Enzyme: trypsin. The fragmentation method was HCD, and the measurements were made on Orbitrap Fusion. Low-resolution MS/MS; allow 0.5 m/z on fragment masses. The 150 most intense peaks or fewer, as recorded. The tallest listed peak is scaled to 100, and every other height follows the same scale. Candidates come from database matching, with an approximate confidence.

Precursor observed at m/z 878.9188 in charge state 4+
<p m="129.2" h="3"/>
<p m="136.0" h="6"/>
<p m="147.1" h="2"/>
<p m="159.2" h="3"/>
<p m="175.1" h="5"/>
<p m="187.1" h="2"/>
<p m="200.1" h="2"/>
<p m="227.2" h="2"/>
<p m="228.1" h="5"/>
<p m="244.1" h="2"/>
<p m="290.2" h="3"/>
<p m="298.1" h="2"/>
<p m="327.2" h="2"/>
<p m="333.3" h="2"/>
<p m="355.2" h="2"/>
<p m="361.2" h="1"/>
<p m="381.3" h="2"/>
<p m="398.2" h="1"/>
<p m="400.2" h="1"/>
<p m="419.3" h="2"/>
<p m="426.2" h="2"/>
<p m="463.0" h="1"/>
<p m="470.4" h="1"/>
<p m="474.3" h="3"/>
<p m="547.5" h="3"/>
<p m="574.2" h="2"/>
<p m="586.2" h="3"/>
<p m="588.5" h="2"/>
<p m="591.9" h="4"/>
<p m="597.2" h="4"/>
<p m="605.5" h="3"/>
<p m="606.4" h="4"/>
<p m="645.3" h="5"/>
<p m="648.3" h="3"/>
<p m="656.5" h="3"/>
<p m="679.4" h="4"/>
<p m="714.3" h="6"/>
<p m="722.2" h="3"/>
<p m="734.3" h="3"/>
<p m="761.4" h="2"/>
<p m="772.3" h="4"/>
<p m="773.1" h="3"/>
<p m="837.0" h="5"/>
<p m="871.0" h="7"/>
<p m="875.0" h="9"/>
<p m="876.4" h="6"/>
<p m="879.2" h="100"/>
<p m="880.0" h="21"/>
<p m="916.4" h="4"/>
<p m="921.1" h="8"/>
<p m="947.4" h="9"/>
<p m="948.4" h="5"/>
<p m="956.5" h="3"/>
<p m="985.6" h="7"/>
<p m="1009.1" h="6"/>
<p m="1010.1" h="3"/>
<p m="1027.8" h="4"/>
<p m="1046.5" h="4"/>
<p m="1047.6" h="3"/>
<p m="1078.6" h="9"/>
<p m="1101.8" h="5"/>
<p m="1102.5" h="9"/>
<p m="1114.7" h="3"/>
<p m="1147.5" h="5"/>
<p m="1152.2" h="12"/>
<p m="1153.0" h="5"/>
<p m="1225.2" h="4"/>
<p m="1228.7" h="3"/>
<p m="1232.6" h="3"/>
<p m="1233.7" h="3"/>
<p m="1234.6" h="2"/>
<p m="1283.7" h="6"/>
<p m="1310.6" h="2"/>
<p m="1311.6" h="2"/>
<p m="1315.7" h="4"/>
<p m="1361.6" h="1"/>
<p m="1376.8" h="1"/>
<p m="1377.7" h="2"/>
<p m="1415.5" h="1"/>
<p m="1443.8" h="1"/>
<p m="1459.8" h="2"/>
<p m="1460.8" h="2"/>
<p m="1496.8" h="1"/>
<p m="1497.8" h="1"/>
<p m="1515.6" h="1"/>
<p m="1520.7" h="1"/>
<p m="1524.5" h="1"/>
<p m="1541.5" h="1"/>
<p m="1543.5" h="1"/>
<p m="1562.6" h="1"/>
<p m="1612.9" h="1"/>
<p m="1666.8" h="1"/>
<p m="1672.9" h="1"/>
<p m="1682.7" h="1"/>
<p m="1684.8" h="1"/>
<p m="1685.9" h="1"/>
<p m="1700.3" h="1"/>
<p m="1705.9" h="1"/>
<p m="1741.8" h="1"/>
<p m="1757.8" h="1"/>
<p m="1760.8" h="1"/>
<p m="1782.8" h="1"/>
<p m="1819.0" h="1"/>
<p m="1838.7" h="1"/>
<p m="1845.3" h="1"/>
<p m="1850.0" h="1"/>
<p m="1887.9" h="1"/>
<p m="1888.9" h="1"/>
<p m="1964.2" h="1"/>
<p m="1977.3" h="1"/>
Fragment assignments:
ion	m/z
y1 +R	175.1
y2 +D	290.2
y3 +E	419.3
y5 +TK	648.3
y6 +I	761.4
y6²⁺	381.3
y7 +D	876.4
y8 +A	947.4
y8²⁺	474.3
y9 +V	1046.5
y10 +T	1147.5
y10²⁺	574.2
y11 +Y	1310.6
y13 +GE	1496.8
y15 +GE	1682.7
y17²⁺ +SA	921.1
y18²⁺ +E	985.6
y19²⁺ +W	1078.6
y20²⁺ +F	1152.2
b4	400.2
b6 +GE	586.2
b7 +K	714.3
b13²⁺	679.4
b14²⁺ +W	772.3
b15 +E	1672.9
b15²⁺	837.0
b17²⁺ +SA	916.4
b18 +G	1887.9
b19²⁺ +E	1009.1
b21²⁺ +GE	1101.8
b24²⁺ +YTV	1283.7
b26²⁺ +AD	1376.8
b23-H2O²⁺	1225.2
Y immonium	136.0
W immonium	159.2
y8 13C	948.4
y9 13C	1047.6
y11 13C	1311.6
b18 13C	1888.9
Leading candidate: TRAAGEKPENGVFWESAGEGEYTVADITKEDR
ID confidence: almost certain, 99%
Modified residues: none | Chemical formula: C151H230N42O55 | Theoretical neutral mass: 3511.6492 Da | Matched intensity: 37% | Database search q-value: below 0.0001 | Precursor neutral mass: 3511.646 Da